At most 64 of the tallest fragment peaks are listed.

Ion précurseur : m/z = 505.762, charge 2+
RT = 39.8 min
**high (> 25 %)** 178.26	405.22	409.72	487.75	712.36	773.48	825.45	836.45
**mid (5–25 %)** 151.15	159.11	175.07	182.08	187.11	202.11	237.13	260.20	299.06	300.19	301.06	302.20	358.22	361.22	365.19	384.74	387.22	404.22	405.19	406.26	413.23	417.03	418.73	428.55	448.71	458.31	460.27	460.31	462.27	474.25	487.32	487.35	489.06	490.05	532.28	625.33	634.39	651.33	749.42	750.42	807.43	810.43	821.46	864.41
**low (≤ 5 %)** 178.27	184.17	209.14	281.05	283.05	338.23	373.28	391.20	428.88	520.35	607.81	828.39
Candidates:
1. SSSDNFLLK	99%
Chemical formula: C44H71N11O16
Theoretical neutral mass: 1009.5080 Da
Matched intensity: 15%
Bond coverage: 7 of 8
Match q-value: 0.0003
Protein's organism: Homo sapiens
Residues the ladder does not order: none
Ion assignments: 836.45 = y7, 409.72 = y7-H2O 2+, 418.73 = y7 2+, 749.42 = y6, 175.07 = b2, 260.20 = y2, 864.41 = b8, 634.39 = y5, 520.35 = y4, 373.28 = y3
Probable second peptide in the scan: SVLSYTSVR (2+, m/z 506.28): 187.11 = b2, 300.19 = b3, 361.22 = y3, 387.22 = b4, 462.27 = y4, 625.33 = y5, 651.33 = b6, 712.36 = y6, 825.45 = y7

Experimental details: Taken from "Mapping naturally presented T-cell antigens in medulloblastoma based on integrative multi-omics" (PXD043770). Sample organism: Homo sapiens. Recorded for this sample: material: brain tumor tissue; clinical group: medulloblastoma; extract: HLA class I immunoprecipitation (W6/32). Prep note: protease digestion skipped. The instrument was Orbitrap Fusion Lumos, and the fragmentation method was CID.